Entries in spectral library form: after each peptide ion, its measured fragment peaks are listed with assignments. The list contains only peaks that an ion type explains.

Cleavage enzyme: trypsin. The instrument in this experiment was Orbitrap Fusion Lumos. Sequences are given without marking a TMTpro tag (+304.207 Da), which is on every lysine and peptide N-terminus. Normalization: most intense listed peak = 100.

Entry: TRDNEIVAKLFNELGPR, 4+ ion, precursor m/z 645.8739
255.144 29 y2-NH3
312.166 32 y3-NH3
329.192 23 y3
339.197 49 b3²⁺
442.275 99 y4
460.740 100 b5²⁺
545.993 40 b9³⁺
566.816 47 b7²⁺
583.687 31 b10³⁺
670.724 20 b12³⁺
685.362 42 y6
713.737 63 b13³⁺
724.927 26 y10²⁺
725.430 35 y10²⁺ isotope
774.469 42 y11²⁺
832.427 74 y7
903.444 37 b5-NH3
945.515 53 y8
952.548 21 y14²⁺
Est. probability: 0.99

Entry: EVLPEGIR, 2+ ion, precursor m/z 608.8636
284.123 17 internal PEG
305.214 15 cleaved tag
328.197 12 y3-NH3
345.224 89 y3
397.207 15 internal LPEG
434.256 39 b1
533.326 50 b2
554.292 52 y5-NH3
571.318 34 y5
618.417 12 a3
646.410 100 b3
684.403 18 y6
783.472 50 y7
872.512 24 b5
929.526 34 b6
Est. probability: 0.99

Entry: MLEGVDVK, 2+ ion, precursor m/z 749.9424
436.254 100 b1
451.319 27 y1
549.338 17 b2
550.388 35 y2
665.414 21 y3
678.381 24 b3
821.504 23 y5
834.470 17 b5
949.496 50 b6
1048.565 17 b7
1063.634 15 y7
Est. probability: 0.99